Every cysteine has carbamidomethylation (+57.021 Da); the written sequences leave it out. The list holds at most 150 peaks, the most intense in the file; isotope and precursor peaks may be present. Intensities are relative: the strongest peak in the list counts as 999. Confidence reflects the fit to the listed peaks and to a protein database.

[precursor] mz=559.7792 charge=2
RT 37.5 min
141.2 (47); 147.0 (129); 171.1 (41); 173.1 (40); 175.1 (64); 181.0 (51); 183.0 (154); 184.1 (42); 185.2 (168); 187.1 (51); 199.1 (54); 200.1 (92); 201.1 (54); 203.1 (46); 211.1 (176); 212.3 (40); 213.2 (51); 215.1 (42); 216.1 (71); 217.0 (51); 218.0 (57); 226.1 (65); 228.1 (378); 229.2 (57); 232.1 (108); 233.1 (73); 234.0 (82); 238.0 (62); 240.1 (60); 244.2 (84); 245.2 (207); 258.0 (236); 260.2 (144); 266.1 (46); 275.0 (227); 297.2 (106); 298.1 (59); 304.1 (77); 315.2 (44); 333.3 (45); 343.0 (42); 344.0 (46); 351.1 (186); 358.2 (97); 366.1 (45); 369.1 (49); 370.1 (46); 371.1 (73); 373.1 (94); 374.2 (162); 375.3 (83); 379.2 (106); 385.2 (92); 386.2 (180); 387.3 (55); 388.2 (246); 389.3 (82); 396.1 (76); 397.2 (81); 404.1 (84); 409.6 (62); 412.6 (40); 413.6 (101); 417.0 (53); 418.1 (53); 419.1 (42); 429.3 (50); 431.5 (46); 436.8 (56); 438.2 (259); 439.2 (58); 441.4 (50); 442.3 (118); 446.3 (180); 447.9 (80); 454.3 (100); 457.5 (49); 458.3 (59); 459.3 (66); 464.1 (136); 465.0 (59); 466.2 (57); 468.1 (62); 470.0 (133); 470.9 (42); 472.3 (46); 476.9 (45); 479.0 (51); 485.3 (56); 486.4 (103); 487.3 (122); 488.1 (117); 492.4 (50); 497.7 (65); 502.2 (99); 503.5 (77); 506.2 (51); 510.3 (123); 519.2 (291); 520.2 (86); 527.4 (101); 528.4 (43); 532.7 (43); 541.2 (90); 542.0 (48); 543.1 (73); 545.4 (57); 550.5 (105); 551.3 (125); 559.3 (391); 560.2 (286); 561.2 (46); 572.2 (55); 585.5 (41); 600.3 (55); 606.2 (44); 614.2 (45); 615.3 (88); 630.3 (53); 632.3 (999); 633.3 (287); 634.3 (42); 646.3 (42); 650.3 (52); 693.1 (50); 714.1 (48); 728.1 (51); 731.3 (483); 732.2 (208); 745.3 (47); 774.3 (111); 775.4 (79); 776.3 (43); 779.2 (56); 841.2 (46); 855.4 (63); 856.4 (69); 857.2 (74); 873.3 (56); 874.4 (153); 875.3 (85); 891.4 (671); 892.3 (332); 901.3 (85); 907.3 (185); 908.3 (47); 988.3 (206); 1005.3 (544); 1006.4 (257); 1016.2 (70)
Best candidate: INCVLDEQK
Estimated confidence: 99%
Elemental formula: C46H79N13O17S
Calculated mass: 1117.5438 Da
Backbone bonds with an ion: 8 of 8
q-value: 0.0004
Protein match: Phosphate acyltransferase (plsX, D6GPT6)
Neutral mass: 1117.544 Da
Stretches of unproven order: none
Annotation:
* 147.0 = y1
* 275.0 = y2
* 404.1 = y3
* 519.2 = y4
* 260.2 = y4(2+)
* 632.3 = y5
* 731.3 = y6
* 891.4 = y7
* 446.3 = y7(2+)
* 1005.3 = y8
* 228.1 = b2
* 388.2 = b3
* 487.3 = b4
* 600.3 = b5
* 386.2 = y3-H2O
* 615.3 = y5-NH3
* 873.3 = y7-H2O
* 988.3 = y8-NH3
* 211.1 = b2-NH3
* 371.1 = b3-NH3
* 200.1 = a2
* 387.3 = y3-H2O+i
* 389.3 = b3+i
* 520.2 = y4+i
* 633.3 = y5+i
* 732.2 = y6+i
* 892.3 = y7+i
* 1006.4 = y8+i

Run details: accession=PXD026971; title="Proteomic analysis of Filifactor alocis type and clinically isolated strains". Organism(s): Filifactor alocis. Sample conditions: material: cells; medium: fastidious anaerobe agar; time: 3 days; extract: tryptic digest (PreOmics iST). Digestion was done with trypsin. The mass spectrometer used was Orbitrap Fusion, with HCD as the fragmentation method. Fragment tolerance: 0.5 m/z.